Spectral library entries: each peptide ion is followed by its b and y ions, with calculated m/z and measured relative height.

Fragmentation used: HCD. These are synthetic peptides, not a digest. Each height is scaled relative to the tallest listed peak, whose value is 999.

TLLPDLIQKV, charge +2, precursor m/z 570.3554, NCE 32
118.086 20 y1
215.139 999 b2
246.181 80 y2
328.223 90 b3
374.240 100 y3
406.747 320 y7(2+)
463.289 150 y8(2+)
487.324 40 y4
600.408 100 y5
715.435 90 y6
812.488 989 y7
925.572 310 y8

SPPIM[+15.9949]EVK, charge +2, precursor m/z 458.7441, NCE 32
147.113 70 y1
185.092 340 b2
246.181 120 y2
282.145 20 b3
366.702 140 y6(2+)
375.224 20 y3
395.229 10 b4
415.228 370 y7(2+)
522.259 110 y4
635.343 90 y5
671.307 10 b6
732.396 999 y6
829.449 20 y7

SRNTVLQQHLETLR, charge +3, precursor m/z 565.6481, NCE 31
175.119 300 y1
279.653 100 b5(2+)
336.195 100 b6(2+)
384.722 466 y6(2+)
389.251 200 y3
400.225 100 b7(2+)
448.751 67 y7(2+)
459.231 166 b4
518.293 533 y4
532.783 366 b9(2+)
558.299 599 b5
569.322 33 y9(2+)
589.325 166 b10(2+)
631.377 999 y5
653.847 100 b11(2+)
671.383 533 b6
704.371 100 b12(2+)
726.402 33 y12(2+)
768.436 766 y6
799.442 433 b7
896.495 333 y7
927.501 533 b8
1024.553 100 y8

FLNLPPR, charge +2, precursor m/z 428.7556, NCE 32
175.119 170 y1
261.160 200 b2
272.172 70 y2
369.224 569 y3
375.203 150 b3
482.309 240 y4
596.352 999 y5
709.436 140 y6

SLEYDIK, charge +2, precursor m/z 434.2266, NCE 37
147.113 699 y1
201.123 480 b2
260.197 999 y2
330.166 20 b3
375.224 230 y3
493.229 30 b4
538.287 170 y4
667.330 200 y5
780.414 10 y6

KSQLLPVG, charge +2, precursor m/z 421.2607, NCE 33
216.134 20 b2
272.160 230 y3
285.684 50 b5(2+)
334.211 20 b6(2+)
344.193 60 b3
385.245 20 y4
457.277 390 b4
570.361 999 b5
667.414 50 b6

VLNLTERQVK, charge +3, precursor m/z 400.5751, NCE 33
147.113 310 y1
213.160 110 b2
246.181 70 y2
265.674 20 y4(2+)
327.203 20 b3
374.240 30 y3
380.719 150 y6(2+)
437.261 280 y7(2+)
494.283 450 y8(2+)
530.341 160 y4
550.825 270 y9(2+)
659.383 260 y5
760.431 999 y6
873.515 300 y7
954.537 40 b8
987.558 140 y8

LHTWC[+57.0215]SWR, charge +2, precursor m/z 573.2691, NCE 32
175.119 100 y1
251.150 829 b2
352.198 110 b3
448.230 30 y3
516.727 350 y7(2+)
608.261 110 y4
794.340 360 y5
895.388 999 y6
1032.447 30 y7

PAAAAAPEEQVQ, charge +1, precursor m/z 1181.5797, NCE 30
147.076 90 y1
169.097 90 b2
240.134 240 b3
246.145 90 y2
311.171 360 b4
374.203 50 y3
382.208 649 b5
453.246 619 b6
503.246 40 y4
550.298 60 b7
679.341 90 b8
729.341 999 y6
800.378 210 y7
808.384 160 b9
871.416 20 y8
936.442 170 b10
1035.510 150 b11